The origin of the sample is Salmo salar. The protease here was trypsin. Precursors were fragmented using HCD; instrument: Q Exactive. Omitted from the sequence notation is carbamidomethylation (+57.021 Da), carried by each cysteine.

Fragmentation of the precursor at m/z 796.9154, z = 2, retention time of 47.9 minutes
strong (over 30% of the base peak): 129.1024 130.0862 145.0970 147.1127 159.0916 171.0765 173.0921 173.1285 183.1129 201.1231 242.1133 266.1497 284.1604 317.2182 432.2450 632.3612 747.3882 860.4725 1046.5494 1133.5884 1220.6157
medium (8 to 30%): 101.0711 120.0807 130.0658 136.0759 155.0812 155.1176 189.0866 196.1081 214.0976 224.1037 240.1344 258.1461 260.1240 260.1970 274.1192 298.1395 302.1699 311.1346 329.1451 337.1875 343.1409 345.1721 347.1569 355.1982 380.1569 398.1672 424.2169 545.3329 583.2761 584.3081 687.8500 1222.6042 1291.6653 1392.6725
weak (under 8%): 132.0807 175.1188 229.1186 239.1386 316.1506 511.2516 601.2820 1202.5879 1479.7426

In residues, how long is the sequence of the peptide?
Residues: 15.

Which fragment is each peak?
147.1127 -> y1 +K, 260.1970 -> y2 +L, 317.2182 -> y3 +G, 432.2450 -> y4 +D, 545.3329 -> y5 +I, 632.3612 -> y6 +S, 747.3882 -> y7 +D, 860.4725 -> y8 +L, 1046.5494 -> y9 +W, 1133.5884 -> y10 +S, 1220.6157 -> y11 +S, 1479.7426 -> y14 +STA, 201.1231 -> b2 +IS, 302.1699 -> b3 +T, 129.1024 -> y1-H2O, 130.0862 -> y1-NH3, 687.8500 -> y13-H2O(2+), 183.1129 -> b2-H2O, 284.1604 -> b3-H2O, 355.1982 -> b4-H2O, 173.1285 -> a2, 145.0970 -> TA-CO internal, 155.0812 -> TA-H2O internal, 171.0765 -> ST-H2O internal, 173.0921 -> TA internal, 189.0866 -> ST internal, 229.1186 -> LD internal, 242.1133 -> STA-H2O internal, 260.1240 -> STA internal, 274.1192 -> SW internal, 298.1395 -> LDS-H2O internal, 316.1506 -> LDS internal, 347.1569 -> STAS internal, 159.0916 -> imm. W

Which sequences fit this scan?
- ISTASSWLDSIDGLK: very strong

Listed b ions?
b2 and b3.